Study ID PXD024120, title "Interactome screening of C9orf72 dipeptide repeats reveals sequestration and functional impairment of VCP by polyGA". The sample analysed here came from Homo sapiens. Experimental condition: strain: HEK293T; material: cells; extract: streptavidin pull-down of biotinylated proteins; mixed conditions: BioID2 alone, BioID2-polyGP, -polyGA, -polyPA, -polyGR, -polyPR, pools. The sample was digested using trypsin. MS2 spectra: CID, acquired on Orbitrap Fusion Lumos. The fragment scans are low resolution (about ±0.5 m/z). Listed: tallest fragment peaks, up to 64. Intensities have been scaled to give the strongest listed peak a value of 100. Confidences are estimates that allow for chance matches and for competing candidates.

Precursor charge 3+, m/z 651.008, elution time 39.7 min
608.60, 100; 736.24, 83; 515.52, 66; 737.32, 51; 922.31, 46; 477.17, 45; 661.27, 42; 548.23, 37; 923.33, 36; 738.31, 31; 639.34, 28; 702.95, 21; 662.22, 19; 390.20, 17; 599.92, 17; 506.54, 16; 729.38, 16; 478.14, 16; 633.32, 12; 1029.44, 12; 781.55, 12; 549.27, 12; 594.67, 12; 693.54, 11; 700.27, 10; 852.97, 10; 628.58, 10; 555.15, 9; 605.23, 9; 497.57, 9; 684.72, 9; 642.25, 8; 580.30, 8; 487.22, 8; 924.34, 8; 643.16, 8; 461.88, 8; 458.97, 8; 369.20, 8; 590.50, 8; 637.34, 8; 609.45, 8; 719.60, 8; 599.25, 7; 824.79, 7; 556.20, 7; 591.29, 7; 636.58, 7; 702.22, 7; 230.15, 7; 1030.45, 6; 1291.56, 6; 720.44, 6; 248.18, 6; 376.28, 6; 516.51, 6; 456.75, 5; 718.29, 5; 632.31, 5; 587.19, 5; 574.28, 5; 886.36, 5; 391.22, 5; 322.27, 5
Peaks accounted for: 390.20: y3; 477.17: y4; 548.23: y5; 736.24: y7; 922.31: y8; 461.88: y8(2+); 661.27: b4; 1029.44: b8; 515.52: b8(2+); 608.60: b9(2+); 702.22: b11(2+); 781.55: b13(2+); 718.29: y7-H2O; 599.25: b9-H2O(2+); 693.54: b11-H2O(2+); 633.32: a4; 729.38: b12-NH3(2+) or b12-H2O(2+); 391.22: y3 iso1; 478.14: y4 iso1; 549.27: y5 iso1; 662.22: b4 iso1; 737.32: y7 iso1; 1030.45: b8 iso1
Best candidate: SSEK[TMT6plex]PTGLWSTASSQR - 0.99
Modifications: a TMT 6/10/11-plex tag on K4; Theoretical neutral mass: 1950.0010 Da; Backbone bonds with an ion: 6 of 15; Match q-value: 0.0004; Protein match: LIM domain-containing protein 1 (LIMD1, Q9UGP4); Location: 255-270; Species: Homo sapiens; Stretches of unproven order: S1-K4, P5-L8, S10-T11, S14-R16